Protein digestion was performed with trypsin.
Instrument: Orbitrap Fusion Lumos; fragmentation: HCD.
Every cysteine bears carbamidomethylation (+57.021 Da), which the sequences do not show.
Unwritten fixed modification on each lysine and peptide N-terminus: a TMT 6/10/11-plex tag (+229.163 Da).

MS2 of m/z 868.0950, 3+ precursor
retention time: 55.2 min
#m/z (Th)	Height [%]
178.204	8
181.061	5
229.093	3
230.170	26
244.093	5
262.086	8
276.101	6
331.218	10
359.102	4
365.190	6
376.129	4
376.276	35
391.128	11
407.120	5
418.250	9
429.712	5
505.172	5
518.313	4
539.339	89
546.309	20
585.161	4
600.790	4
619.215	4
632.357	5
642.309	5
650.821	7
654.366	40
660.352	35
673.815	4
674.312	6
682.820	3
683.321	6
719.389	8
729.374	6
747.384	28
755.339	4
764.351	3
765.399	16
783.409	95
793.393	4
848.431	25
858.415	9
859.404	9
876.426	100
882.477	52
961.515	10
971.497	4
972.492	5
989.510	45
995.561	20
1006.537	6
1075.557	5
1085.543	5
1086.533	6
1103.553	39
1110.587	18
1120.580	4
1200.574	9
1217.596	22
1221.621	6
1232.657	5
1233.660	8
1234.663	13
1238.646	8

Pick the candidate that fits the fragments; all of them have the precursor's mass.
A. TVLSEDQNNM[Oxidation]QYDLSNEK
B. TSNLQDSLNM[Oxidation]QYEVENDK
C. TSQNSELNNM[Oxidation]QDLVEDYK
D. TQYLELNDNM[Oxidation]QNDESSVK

Pick C, TSQNSELNNM[Oxidation]QDLVEDYK. Matches among the b and y ions: 2 for A, 3 for B, 17 for C and 2 for D.

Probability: 0.99
Assignments: 376.276: y1, 539.339: y2, 654.366: y3, 783.409: y4, 882.477: y5, 995.561: y6, 1110.587: y7, 1238.646: y8, 331.218: b1, 418.250: b2, 546.309: b3, 660.352: b4, 747.384: b5, 876.426: b6, 989.510: b7, 1103.553: b8, 1217.596: b9, 765.399: y4-H2O, 1221.621: y8-NH3, 729.374: b5-H2O, 858.415: b6-H2O, 859.404: b6-NH3, 971.497: b7-H2O, 972.492: b7-NH3, 1085.543: b8-H2O, 1086.533: b8-NH3, 1200.574: b9-NH3, 518.313: a3, 632.357: a4, 719.389: a5, 848.431: a6, 961.515: a7, 1075.557: a8, 229.093: int NN, 244.093: int QD, 262.086: int NM[Oxidation], 276.101: int M[Oxidation]Q, 376.129: int NNM[Oxidation], 391.128: int M[Oxidation]QD, 505.172: int NM[Oxidation]QD, 230.170: intact tag